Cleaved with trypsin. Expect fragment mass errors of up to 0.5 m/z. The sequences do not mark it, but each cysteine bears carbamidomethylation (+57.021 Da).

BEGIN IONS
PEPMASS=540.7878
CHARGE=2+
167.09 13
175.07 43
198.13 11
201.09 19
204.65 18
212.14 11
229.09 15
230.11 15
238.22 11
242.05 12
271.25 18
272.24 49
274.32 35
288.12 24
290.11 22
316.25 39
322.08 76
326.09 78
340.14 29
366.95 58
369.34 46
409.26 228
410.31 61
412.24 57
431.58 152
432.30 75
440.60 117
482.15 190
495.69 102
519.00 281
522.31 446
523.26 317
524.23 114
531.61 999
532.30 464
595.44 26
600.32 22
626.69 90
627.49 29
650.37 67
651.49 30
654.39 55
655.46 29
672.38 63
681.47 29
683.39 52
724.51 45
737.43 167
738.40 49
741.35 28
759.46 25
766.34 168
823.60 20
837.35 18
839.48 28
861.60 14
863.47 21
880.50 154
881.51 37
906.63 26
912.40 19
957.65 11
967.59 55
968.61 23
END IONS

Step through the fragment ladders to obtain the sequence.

The precursor appears at m/z 540.7878 with charge 2+; its neutral mass is 1079.561 Da.

y series, C-terminal residue first, counted from water plus a proton (19.018):
y1 175.07: +156.05 = R
y2 322.08: +147.01 = F
y3 409.26: +87.18 = S
y4 522.31: +113.05 = L/I
y5 650.37: +128.06 = K/Q
y6 737.43: +87.06 = S
y(n) 880.50: +143.07 = a gap of unknown composition
y(n) 967.59: +87.09 = S
Taking the last y ion from MH+ leaves 112.98 = L/I

b-ion ladder, read starting at the N-terminus, from a single proton (1.007):
b(n) 672.38: +671.37 = a gap of unknown composition
b(n) 759.46: +87.08 = S
b(n) 906.63: +147.17 = F
From the end of the b ladder to the whole peptide (MH+, less water): 155.93 = R

So far the sequence reads LS{143.07}S(K/Q)LSFR, with masses in place of the unread parts. Any L could be I.

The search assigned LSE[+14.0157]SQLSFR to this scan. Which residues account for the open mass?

E[+14.0157] accounts for the 143.07 gap (calc. 143.058).
The whole peptide comes to 1079.561 Da, against 1079.561 measured.

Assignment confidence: probable
Identified fragments: 175.07: y1; 316.25: a3; 322.08: y2; 369.34: y6²⁺; 409.26: y3; 410.31: y3 iso1; 440.60: y7²⁺; 522.31: y4; 531.61: prec-H2O²⁺; 650.37: y5; 651.49: y5 iso1; 654.39: b6-H2O; 672.38: b6; 737.43: y6; 738.40: y6 iso1; 741.35: b7-H2O; 759.46: b7; 863.47: y7-NH3; 880.50: y7; 881.51: y7 iso1; 906.63: b8; 967.59: y8; 968.61: y8 iso1